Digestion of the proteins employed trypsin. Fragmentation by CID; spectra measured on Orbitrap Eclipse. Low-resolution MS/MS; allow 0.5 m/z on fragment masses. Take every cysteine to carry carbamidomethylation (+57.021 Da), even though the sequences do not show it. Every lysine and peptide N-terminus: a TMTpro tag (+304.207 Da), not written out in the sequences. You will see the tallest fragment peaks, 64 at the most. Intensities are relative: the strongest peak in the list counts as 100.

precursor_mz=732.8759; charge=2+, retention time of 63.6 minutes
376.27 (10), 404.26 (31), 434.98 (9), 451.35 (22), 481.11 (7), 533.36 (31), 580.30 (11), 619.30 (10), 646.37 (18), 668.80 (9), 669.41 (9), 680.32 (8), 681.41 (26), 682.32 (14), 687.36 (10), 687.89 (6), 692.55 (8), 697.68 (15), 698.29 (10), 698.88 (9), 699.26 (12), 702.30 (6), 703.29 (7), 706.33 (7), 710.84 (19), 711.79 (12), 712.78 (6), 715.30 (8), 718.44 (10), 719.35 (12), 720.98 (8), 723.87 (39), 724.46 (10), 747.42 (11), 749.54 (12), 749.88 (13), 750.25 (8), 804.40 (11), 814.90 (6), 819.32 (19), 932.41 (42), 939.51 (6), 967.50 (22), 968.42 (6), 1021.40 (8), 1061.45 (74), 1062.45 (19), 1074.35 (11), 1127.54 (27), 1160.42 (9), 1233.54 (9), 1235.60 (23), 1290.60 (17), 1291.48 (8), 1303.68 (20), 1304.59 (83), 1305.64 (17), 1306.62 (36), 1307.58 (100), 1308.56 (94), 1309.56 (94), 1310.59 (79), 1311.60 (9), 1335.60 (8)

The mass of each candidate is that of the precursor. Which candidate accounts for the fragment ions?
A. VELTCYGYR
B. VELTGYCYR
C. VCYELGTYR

Best fit: B

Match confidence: 99%
Peak assignments: y6 = 819.32, y7 +L = 932.41, y8 +E = 1061.45, b1 +V = 404.26, b2 +E = 533.36, b3 +L = 646.37, b4 +T = 747.42, b5 +G = 804.40, b6 +Y = 967.50, b7 +C = 1127.54, b8 +Y = 1290.60, y3-NH3 = 481.11, a1 = 376.27, a6 = 939.51, parent-H2O^2 = 723.87, b6 iso1 = 968.42, y8 iso1 = 1062.45, b8 iso1 = 1291.48